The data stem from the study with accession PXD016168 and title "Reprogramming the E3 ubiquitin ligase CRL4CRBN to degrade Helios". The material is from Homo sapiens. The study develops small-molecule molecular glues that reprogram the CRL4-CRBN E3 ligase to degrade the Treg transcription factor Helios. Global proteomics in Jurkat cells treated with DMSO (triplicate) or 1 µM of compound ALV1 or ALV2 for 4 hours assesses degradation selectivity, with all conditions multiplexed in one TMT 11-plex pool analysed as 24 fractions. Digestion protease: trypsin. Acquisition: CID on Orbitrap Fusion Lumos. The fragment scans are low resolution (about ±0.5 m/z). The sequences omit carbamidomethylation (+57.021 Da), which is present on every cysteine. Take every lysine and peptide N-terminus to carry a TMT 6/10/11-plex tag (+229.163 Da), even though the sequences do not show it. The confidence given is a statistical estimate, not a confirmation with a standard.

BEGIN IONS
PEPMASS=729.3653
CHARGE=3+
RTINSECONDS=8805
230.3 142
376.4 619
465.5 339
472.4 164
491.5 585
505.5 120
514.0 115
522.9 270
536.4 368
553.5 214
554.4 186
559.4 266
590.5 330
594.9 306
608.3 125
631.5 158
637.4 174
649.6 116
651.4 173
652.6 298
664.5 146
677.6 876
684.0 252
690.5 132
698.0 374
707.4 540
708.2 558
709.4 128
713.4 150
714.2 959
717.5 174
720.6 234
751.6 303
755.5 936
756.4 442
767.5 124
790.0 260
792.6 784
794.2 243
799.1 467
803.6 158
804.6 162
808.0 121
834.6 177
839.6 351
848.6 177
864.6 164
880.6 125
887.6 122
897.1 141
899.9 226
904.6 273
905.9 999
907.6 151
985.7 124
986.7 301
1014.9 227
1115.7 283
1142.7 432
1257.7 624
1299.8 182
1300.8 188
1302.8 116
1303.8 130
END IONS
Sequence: GFAFVT(fo)FDDHDSVDK
Probability: 85%
Close rivals: nothing close
Modified residues: formylation on T6
Chemical formula: C94[13C]8H146N20[15N]2O31
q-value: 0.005
Observed mass: 2185.074 Da
Order taken from the database: G1-A3, F7-D8
Fragment assignments: 376.4 y1; 465.5 y6²⁺; 491.5 y2; 505.5 b3; 522.9 y7²⁺; 590.5 y3; 652.6 b4; 677.6 y4; 698.0 b10²⁺; 751.6 b5; 755.5 b11²⁺; 790.0 b12-H2O²⁺; 792.6 y5; 799.1 b12²⁺; 839.6 b13-H2O²⁺; 848.6 b13²⁺; 880.6 b6; 897.1 b14-H2O²⁺; 905.9 b14²⁺; 1142.7 b8; 1257.7 b9